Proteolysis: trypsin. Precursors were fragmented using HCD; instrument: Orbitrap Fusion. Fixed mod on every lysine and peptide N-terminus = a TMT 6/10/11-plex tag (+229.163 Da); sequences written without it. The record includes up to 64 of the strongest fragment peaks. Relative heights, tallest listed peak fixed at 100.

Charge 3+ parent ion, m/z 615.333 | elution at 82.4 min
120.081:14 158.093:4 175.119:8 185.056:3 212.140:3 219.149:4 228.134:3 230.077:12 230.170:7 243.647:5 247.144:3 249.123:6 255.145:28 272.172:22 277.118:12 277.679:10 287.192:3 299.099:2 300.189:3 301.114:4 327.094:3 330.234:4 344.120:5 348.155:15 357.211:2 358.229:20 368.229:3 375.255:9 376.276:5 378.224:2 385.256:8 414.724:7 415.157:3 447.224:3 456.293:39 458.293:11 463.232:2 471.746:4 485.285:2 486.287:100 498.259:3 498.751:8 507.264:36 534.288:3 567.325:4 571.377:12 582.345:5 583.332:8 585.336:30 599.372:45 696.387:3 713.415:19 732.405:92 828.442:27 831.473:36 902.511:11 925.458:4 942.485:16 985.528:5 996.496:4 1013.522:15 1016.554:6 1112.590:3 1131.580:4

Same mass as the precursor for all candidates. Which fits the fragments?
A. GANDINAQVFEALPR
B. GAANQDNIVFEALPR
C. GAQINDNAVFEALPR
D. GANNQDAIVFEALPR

GAQINDNAVFEALPR, labeled C. b and y ion matches: 11 for A, 11 for B, 19 for C and 11 for D.

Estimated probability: 99%
Assigned peaks: y1 175.12; y2 272.17; y3 385.26; y4 456.29; y5 585.34; y6 732.41; y7 831.47; y8 902.51; y9 1016.55; y10 1131.58; b1 287.19; b2 358.23; b3 486.29; b4 599.37; b5 713.42; b6 828.44; b7 942.49; b8 1013.52; b9 1112.59; y1-NH3 158.09; y2-NH3 255.15; y3-NH3 368.23; y5-H2O 567.33; b4-NH3 582.35; b5-NH3 696.39; b7-NH3 925.46; b8-NH3 996.50; a2 330.23; a3 458.29; a4 571.38; a8 985.53; internal-VF-CO 219.15; internal-IN 228.13; internal-ND 230.08; internal-VF 247.14; internal-FE-CO 249.12; internal-FE 277.12; internal-DNA 301.11; internal-NDN 344.12; internal-FEA 348.16; internal-NDNA 415.16; internal-AVFE 447.22; imm. F 120.08; cleaved tag 230.17